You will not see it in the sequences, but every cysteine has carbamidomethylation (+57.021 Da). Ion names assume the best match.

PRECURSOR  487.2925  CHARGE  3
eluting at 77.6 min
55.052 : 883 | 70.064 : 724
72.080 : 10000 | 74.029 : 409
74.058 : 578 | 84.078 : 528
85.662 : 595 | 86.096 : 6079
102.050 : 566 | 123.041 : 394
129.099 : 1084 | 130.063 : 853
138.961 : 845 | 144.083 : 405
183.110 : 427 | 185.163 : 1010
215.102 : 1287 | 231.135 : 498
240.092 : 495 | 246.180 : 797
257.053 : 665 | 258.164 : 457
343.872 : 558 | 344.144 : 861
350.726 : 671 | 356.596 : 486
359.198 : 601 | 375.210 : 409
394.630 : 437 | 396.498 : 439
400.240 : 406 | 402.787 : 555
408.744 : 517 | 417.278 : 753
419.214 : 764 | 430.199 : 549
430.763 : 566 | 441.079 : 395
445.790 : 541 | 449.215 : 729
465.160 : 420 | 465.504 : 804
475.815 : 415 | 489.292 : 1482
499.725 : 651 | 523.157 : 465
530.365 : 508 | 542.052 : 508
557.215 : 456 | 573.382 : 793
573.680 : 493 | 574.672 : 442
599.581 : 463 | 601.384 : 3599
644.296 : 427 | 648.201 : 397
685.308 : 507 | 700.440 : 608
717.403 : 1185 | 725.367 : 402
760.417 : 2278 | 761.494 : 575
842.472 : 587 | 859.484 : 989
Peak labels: 246.180 (y(2) +VK) | 417.278 (y(3) +K[+43.0058]) | 530.365 (y(4) +L) | 760.417 (y(6) +DD) | 859.484 (y(7) +V) | 375.210 (b(3) +RFA) | 601.384 (b(5) +LL) | 700.440 (b(6) +V) | 350.726 (b(6)^2) | 842.472 (y(7)-NH3) | 573.382 (a(5)) | 215.102 (int VD) | 344.144 (int DDL) | 72.080 (V immonium) | 86.096 (L/I immonium)
ID: RFALLVDDLK[+43.0058]VK
Estimated probability: 80%
Close rivals: RFALLVDDLKVK[+43.0058] (10%)
The peaks do not settle the modification site.
Protein: Glutaredoxin-dependent peroxiredoxin (L484_001936, W9SEV0); Location: 129-140

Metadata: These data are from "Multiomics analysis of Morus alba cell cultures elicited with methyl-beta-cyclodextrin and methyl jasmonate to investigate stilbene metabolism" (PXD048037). The biological source of the sample is Morus alba. Conditions of this sample: material: suspension culture cells; extract: total protein, phenol extraction, tryptic digest. The enzyme used for digestion was trypsin. Recorded with CID fragmentation (instrument: 6550 iFunnel Q-TOF LC/MS).